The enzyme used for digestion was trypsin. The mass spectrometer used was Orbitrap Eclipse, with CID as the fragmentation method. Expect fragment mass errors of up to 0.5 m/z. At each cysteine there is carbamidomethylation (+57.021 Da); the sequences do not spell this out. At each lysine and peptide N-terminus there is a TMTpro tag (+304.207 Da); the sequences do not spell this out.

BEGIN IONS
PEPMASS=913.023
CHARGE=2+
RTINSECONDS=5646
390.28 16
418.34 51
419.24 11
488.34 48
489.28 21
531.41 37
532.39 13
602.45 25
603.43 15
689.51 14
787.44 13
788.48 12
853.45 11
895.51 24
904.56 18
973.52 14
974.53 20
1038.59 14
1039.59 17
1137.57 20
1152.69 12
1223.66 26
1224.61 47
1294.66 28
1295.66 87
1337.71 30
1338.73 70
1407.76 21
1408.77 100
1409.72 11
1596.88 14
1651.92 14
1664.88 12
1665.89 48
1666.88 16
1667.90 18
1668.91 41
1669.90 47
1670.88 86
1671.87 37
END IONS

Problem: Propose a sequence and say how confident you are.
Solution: LIASYGELADTVIR
Match probability: 0.99
Could also be: none

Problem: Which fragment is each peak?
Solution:
- 488.34: y4
- 787.44: y7
- 973.52: y9
- 1223.66: y11
- 1294.66: y12
- 1407.76: y13
- 418.34: b1
- 531.41: b2
- 602.45: b3
- 689.51: b4
- 1038.59: b7
- 1337.71: b10
- 390.28: a1
- 419.24: b1 13C
- 489.28: y4 13C
- 532.39: b2 13C

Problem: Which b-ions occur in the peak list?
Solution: b1, b2, b3, b4, b7 and b10.